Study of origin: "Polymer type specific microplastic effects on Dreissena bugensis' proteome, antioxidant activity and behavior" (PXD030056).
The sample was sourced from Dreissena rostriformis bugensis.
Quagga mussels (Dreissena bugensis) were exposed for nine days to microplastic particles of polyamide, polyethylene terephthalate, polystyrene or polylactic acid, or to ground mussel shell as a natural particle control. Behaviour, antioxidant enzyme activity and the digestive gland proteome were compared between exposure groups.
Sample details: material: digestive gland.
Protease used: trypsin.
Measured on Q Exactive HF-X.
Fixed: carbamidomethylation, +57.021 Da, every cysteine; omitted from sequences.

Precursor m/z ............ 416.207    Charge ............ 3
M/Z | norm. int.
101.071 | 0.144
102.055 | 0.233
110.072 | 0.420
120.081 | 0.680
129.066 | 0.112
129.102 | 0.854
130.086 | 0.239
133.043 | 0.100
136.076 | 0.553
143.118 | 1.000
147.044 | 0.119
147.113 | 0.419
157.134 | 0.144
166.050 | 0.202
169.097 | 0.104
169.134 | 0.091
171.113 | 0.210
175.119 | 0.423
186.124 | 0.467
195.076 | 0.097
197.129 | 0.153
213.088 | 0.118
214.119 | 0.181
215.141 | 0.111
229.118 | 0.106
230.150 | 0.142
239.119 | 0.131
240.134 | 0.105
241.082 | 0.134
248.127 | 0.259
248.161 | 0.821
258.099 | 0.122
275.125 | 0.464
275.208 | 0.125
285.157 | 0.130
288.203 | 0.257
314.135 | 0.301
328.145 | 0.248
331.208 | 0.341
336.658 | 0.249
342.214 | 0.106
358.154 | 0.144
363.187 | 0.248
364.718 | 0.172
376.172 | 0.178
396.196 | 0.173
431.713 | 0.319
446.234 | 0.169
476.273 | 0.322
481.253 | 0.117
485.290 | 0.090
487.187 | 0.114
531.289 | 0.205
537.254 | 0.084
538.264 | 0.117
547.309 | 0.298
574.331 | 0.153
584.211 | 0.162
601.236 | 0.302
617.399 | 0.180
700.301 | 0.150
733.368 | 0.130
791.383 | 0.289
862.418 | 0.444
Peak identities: y1 +K (147.113); y2 +T (248.161); y3 +D (363.187); y4 +L (476.273); y5 +A (547.309); b3 +YGH (358.154); b4 +E (487.187); b5 +N (601.236); b6 +V (700.301); y1-H2O (129.102); y1-NH3 (130.086); y2-H2O (230.150); b5-NH3 (584.211); int NVA (285.157); Imm-E (102.055); Imm-H (110.072); Imm-Y (136.076)
ID: YGHENVALDTK
ID confidence: confident
Molecular formula: C54H83N15O19 | Calculated monoisotopic mass: 1245.5990 Da | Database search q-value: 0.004 | Termini: one end was not made by the enzyme